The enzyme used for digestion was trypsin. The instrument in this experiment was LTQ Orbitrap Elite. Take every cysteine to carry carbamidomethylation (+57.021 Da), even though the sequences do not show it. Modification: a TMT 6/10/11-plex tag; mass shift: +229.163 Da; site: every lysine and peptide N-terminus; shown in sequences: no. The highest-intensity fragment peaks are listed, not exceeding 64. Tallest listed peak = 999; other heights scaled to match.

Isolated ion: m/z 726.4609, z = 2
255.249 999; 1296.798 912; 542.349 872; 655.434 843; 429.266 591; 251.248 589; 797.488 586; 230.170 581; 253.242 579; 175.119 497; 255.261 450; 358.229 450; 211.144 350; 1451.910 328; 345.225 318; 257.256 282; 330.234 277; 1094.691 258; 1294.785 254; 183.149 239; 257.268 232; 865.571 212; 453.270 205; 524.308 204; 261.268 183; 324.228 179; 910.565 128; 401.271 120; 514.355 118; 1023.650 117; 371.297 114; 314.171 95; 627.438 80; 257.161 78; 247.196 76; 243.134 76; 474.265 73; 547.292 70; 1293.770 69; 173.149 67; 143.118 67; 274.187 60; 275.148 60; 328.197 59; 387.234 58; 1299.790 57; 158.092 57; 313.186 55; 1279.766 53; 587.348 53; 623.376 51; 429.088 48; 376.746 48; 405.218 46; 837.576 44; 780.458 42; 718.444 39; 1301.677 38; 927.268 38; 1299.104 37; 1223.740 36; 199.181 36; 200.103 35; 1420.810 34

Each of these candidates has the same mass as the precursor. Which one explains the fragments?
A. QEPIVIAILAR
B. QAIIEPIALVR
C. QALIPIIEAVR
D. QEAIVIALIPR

C

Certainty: 99%
What each peak is: 542.349 is b_3, 655.434 is b_4, 429.266 is b_2, 797.488 is y_7, 230.170 is intact tag, 175.119 is y_1, 358.229 is b_1, 211.144 is internal-IP, 1451.910 is precursor, 345.225 is y_3, 330.234 is a_1, 1094.691 is y_10, 183.149 is internal-IP-CO, 865.571 is b_6, 453.270 is internal-PIIE, 524.308 is internal-PIIEA, 324.228 is internal-LIP, 910.565 is y_8, 401.271 is a_2, 514.355 is a_3, 1023.650 is y_9, 314.171 is internal-IEA, 627.438 is a_4, 257.161 is y_2-NH3, 243.134 is internal-IE, 474.265 is y_4, 274.187 is y_2, 328.197 is y_3-NH3, 158.092 is y_1-NH3, 587.348 is y_5, 623.376 is internal-PIIEAV, 837.576 is a_6, 780.458 is y_7-NH3